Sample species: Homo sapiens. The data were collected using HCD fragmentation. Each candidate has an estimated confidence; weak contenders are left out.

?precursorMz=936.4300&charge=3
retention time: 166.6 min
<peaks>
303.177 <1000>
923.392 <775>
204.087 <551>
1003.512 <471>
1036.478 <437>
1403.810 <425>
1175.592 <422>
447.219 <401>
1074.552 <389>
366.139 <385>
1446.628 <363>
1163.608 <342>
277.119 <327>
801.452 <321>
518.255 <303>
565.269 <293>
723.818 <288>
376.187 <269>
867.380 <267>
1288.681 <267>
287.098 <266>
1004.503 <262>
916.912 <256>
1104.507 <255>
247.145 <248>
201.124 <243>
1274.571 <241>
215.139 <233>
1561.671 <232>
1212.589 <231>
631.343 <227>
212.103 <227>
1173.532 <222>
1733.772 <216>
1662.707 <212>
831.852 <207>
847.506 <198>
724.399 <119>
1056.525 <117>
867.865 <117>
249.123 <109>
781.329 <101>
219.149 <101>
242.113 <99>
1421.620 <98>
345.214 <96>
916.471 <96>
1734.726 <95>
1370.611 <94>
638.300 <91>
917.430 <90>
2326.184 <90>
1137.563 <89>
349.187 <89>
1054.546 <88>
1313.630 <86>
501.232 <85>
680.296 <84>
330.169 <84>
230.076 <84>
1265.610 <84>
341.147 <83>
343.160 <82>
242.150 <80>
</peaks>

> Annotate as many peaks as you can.
y2 +QR = 303.18 | y4 +FD = 565.27 | y5 +D = 680.30 | y8 +GGE = 923.39 | y9 +L = 1036.48 | y10 +H = 1173.53 | y11 +T = 1274.57 | y13 +GD = 1446.63 | y13(2+) = 723.82 | y14 +N[Deamidated] = 1561.67 | y14(2+) = 781.33 | y15 +T = 1662.71 | y15(2+) = 831.85 | y16(2+) +A = 867.38 | y17(2+) +V = 916.91 | y20(2+) +FEV = 1104.51 | b2 +TI = 215.14 | b3 +D = 330.17 | b5 +NG = 501.23 | b10 = 1074.55 | b10-H2O = 1056.53 | internal VF-CO = 219.15 | internal DN = 230.08 | internal VF = 247.15 | internal FE-CO = 249.12 | internal FE = 277.12 | internal DNG = 287.10 | internal IDN = 343.16 | internal VFE = 376.19

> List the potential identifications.
TIDNGVFEVVATN[Deamidated]GDTHLGGEDFDQR - 99%

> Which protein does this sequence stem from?
Endoplasmic reticulum chaperone BiP (HSPA5, P11021), residues 236 to 261.